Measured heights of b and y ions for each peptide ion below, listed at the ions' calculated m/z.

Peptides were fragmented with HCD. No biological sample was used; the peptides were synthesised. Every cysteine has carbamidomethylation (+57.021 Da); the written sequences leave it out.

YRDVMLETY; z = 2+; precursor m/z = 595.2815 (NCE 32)
182.081 ... 87.0 (y1)
283.129 ... 66.8 (y2)
435.199 ... 6.0 (b3)
534.267 ... 13.0 (b4)
665.308 ... 49.0 (b5)
778.392 ... 48.7 (b6)
907.434 ... 100.0 (b7)
1008.482 ... 17.8 (b8)

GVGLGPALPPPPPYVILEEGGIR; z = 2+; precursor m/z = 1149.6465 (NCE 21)
384.224 ... 1.7 (b5)
552.314 ... 6.1 (b7)
665.398 ... 92.6 (b8)
720.398 ... 1.9 (y13 2+)
762.451 ... 6.6 (b9)
817.451 ... 33.9 (y15 2+)
873.993 ... 1.2 (y16 2+)
956.556 ... 0.7 (b11)
958.038 ... 8.2 (y18 2+)
986.549 ... 4.8 (y19 2+)
1071.602 ... 3.7 (y21 2+)
1439.789 ... 1.3 (y13)
1536.842 ... 5.5 (y14)
1633.895 ... 100.0 (y15)
1746.979 ... 2.3 (y16)

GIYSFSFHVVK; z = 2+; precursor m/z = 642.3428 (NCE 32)
147.113 ... 28.3 (y1)
171.113 ... 33.6 (b2)
246.181 ... 25.9 (y2)
334.176 ... 16.0 (b3)
345.250 ... 13.1 (y3)
421.208 ... 7.2 (b4)
432.242 ... 10.1 (y7 2+)
475.758 ... 9.8 (y8 2+)
482.309 ... 31.2 (y4)
557.290 ... 33.1 (y9 2+)
629.377 ... 26.0 (y5)
655.309 ... 1.2 (b6)
716.409 ... 57.8 (y6)
863.477 ... 56.5 (y7)
939.436 ... 8.7 (b8)
950.509 ... 100.0 (y8)
1038.504 ... 9.7 (b9)
1113.573 ... 77.9 (y9)
1137.573 ... 6.1 (b10)

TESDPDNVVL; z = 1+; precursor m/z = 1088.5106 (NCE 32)
231.098 ... 77.7 (b2)
318.130 ... 11.9 (b3)
433.157 ... 54.2 (b4)
645.236 ... 26.9 (b6)
759.279 ... 66.6 (b7)
858.348 ... 100.0 (b8)
957.416 ... 11.6 (b9)

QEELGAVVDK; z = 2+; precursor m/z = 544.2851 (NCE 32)
147.113 ... 25.7 (y1)
258.108 ... 12.8 (b2)
262.140 ... 56.0 (y2)
351.213 ... 2.5 (y7 2+)
361.208 ... 42.9 (y3)
387.151 ... 6.8 (b3)
460.277 ... 24.7 (y4)
480.256 ... 3.0 (y9 2+)
500.235 ... 0.9 (b4)
531.314 ... 14.0 (y5)
588.335 ... 100.0 (y6)
628.294 ... 2.1 (b6)
701.419 ... 32.0 (y7)
830.462 ... 30.9 (y8)
959.504 ... 8.9 (y9)

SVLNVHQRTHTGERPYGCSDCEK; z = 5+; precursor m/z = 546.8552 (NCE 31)
147.113 ... 26.3 (y1)
187.108 ... 75.5 (b2)
276.155 ... 7.3 (y2)
300.192 ... 4.6 (b3)
436.186 ... 26.2 (y3)
638.245 ... 5.8 (y5)
651.616 ... 15.8 (y16 3+)
694.302 ... 48.3 (y17 3+)
698.341 ... 6.7 (b18 3+)
727.352 ... 10.0 (b19 3+)
729.293 ... 11.0 (y12 2+)
739.989 ... 100.0 (y18 3+)
773.011 ... 61.9 (y19 3+)
779.817 ... 21.6 (y13 2+)
811.026 ... 35.0 (y20 3+)

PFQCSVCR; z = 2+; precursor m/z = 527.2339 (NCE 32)
175.119 ... 14.4 (y1)
245.128 ... 39.0 (b2)
335.150 ... 9.7 (y2)
373.187 ... 17.2 (b3)
434.218 ... 6.0 (y3)
478.707 ... 2.8 (y7 2+)
521.250 ... 31.2 (y4)
533.218 ... 2.1 (b4)
681.281 ... 81.1 (y5)
809.339 ... 100.0 (y6)
956.408 ... 87.3 (y7)

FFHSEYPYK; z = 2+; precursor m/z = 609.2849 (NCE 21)
147.113 ... 6.1 (y1)
295.144 ... 7.8 (b2)
310.176 ... 2.4 (y2)
407.229 ... 8.0 (y3)
432.203 ... 20.2 (b3)
454.701 ... 3.5 (b7 2+)
462.217 ... 100.0 (y7 2+)
519.235 ... 2.6 (b4)
535.751 ... 12.2 (y8 2+)
570.292 ... 7.3 (y4)
648.278 ... 5.2 (b5)
699.335 ... 4.5 (y5)
786.367 ... 26.6 (y6)
811.341 ... 8.8 (b6)
908.394 ... 0.7 (b7)
923.426 ... 23.1 (y7)
1071.457 ... 6.3 (b8)

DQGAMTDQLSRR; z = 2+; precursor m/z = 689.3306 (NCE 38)
175.119 ... 57.1 (y1)
244.093 ... 32.1 (b2)
301.114 ... 55.9 (b3)
372.151 ... 16.9 (b4)
503.192 ... 6.9 (b5)
567.788 ... 20.9 (y10 2+)
631.817 ... 100.0 (y11 2+)
659.395 ... 23.0 (y5)
774.422 ... 4.6 (y6)
875.469 ... 7.1 (y7)
1134.568 ... 7.4 (y10)
1203.542 ... 4.6 (b11)

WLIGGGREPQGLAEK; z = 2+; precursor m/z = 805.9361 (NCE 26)
147.113 ... 26.6 (y1)
276.155 ... 30.1 (y2)
300.171 ... 67.0 (b2)
347.193 ... 38.9 (y3)
517.298 ... 13.5 (y5)
576.301 ... 14.2 (b11 2+)
599.812 ... 31.8 (y12 2+)
632.844 ... 5.6 (b12 2+)
656.354 ... 100.0 (y13 2+)
668.362 ... 15.1 (b13 2+)
712.896 ... 27.6 (y14 2+)
732.883 ... 26.7 (b14 2+)
740.420 ... 5.4 (b7)
742.409 ... 36.4 (y7)
869.463 ... 34.4 (b8)
1094.574 ... 15.5 (b10)
1141.596 ... 6.1 (y11)
1151.596 ... 4.3 (b11)
1198.617 ... 48.9 (y12)
1264.680 ... 26.7 (b12)
1311.702 ... 40.9 (y13)
1335.717 ... 25.7 (b13)
1464.759 ... 17.3 (b14)